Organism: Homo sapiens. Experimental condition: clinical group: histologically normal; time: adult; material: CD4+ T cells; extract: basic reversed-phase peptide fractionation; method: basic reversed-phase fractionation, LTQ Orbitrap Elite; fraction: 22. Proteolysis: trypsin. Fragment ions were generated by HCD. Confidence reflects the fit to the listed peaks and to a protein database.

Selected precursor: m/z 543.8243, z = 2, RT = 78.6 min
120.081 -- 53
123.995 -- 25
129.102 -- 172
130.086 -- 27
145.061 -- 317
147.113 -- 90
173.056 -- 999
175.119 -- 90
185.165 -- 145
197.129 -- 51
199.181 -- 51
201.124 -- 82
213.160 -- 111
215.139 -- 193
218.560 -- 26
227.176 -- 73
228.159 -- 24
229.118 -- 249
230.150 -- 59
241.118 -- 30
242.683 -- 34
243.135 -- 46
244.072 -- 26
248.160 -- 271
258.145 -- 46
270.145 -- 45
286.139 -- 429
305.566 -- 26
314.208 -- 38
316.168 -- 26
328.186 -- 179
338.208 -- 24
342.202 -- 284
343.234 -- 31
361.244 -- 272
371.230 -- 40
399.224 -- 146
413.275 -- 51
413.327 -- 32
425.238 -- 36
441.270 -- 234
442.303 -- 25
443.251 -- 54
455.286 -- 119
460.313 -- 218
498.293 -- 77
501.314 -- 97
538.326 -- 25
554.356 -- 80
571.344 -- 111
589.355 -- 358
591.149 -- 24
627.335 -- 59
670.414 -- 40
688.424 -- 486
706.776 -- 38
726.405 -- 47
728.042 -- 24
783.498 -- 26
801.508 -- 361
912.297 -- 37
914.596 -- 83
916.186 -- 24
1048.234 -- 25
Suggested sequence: [Carbamyl]-EILVEVLTK (99%)
Modifications: carbamylation on the N-terminus
Chemical formula: C49H87N11O16
Monoisotopic mass: 1085.6332 Da
Mass error: +0.8 ppm
Explained intensity: 87%
Organism: Homo sapiens
Order taken from the database: none
Peak annotations:
147.113: y1
248.160: y2
361.244: y3
460.313: y4
589.355: y5
688.424: y6
801.508: y7
914.596: y8
173.056: b1
286.139: b2
399.224: b3
498.293: b4
627.335: b5
726.405: b6
129.102: y1-H2O
130.086: y1-NH3
230.150: y2-H2O
343.234: y3-H2O
442.303: y4-H2O
571.344: y5-H2O
670.414: y6-H2O
783.498: y7-H2O
145.061: a1
258.145: a2
371.230: a3
185.165: internal-LV-CO
197.129: internal-LT-H2O
199.181: internal-IL-CO
201.124: internal-VE-CO
213.160: internal-LV
215.139: internal-LT
227.176: internal-IL
229.118: internal-VE
314.208: internal-VLT
328.186: internal-VEV
342.202: internal-LVE
441.270: internal-LVEV
443.251: internal-EVLT
455.286: internal-ILVE